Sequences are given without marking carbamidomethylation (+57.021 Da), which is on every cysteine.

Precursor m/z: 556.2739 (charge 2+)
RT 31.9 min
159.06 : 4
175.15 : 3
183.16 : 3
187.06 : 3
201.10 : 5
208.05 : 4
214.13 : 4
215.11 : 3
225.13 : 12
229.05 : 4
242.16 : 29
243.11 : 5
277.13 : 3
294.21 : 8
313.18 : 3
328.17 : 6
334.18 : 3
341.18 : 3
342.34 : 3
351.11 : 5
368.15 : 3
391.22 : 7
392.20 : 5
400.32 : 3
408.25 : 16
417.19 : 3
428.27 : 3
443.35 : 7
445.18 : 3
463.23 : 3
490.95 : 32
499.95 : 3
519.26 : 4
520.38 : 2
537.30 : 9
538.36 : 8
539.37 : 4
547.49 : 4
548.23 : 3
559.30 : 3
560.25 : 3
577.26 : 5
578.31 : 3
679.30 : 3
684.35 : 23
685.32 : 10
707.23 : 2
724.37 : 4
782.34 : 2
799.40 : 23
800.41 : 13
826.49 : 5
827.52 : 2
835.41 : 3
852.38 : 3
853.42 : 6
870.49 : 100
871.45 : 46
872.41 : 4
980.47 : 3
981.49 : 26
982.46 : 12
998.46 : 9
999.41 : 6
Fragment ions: {"y(7)": 870.49, "y(7) 13C": 871.45, "y(8)-H2O^2+": 490.95, "b(2)": 242.16, "y(8)-NH3": 981.49, "y(5)": 684.35, "y(6)": 799.40, "y(3)": 408.25, "b(2)-NH3": 225.13, "y(8)-NH3 13C": 982.46, "y(5) 13C": 685.32, "y(4)": 537.30, "y(8)": 998.46, "y(2)": 294.21, "y(7)-NH3": 853.42, "y(8) 13C": 999.41, "y(4)-H2O": 519.26, "a(2)": 214.13, "y(8)-H2O": 980.47, "y(2)-NH3": 277.13, "y(7)-H2O": 852.38, "b(3)": 313.18, "b(4)": 428.27, "y(6)-NH3": 782.34}
Top hit: LQADFENFK
Probability correct: 0.99
Elemental formula: C51H74N12O16 | Calculated monoisotopic mass: 1110.5346 Da | Error: -1.2 ppm | Explained intensity: 71% | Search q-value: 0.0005 | Stretches of unproven order: F8-K9

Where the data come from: Peptides were produced with trypsin as the protease. Run on Orbitrap Fusion Lumos, fragmented with HCD. MS2 resolution: low (0.5 m/z tolerance).